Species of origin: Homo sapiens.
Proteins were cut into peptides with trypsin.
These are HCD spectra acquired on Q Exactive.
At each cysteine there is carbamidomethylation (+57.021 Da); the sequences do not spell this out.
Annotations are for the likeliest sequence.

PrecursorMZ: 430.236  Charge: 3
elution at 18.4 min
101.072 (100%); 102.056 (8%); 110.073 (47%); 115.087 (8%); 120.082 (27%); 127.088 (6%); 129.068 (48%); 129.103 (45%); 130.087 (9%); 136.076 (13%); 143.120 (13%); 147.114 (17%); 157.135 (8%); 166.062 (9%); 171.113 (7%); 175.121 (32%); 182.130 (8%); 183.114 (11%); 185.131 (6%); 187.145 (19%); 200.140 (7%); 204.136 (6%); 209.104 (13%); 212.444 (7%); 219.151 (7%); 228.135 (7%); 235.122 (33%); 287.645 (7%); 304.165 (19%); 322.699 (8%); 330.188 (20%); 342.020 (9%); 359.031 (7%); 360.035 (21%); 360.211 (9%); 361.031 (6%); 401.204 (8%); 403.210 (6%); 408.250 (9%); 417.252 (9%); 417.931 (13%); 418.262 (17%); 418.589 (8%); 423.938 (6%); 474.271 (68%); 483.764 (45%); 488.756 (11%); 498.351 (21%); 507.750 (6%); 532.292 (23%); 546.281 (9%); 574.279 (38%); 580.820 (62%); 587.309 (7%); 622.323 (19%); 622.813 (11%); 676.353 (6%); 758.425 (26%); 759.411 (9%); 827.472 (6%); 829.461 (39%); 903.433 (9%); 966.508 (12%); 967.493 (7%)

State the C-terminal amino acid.
Arginine, written R.

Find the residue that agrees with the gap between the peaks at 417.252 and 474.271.
The interval measures 57.019 and matches glycine (G), residue mass 57.021.

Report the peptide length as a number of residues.
It contains 14 residues.

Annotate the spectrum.
175.121 [y1 +R], 304.165 [y2 +E], 417.252 [y3 +L], 474.271 [y4 +G], 758.425 [y8], 829.461 [y9 +A], 483.764 [y10++ +H], 532.292 [y11++ +P], 580.820 [y12++ +P], 129.068 [b2 +GA], 101.072 [a2], 143.120 [int GI-CO], 171.113 [int GI], 209.104 [int HA], 228.135 [int GGI], 235.122 [int PH], 102.056 [E immonium], 110.073 [H immonium]

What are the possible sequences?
{"GAPPHAGGGIGLER": 0.99}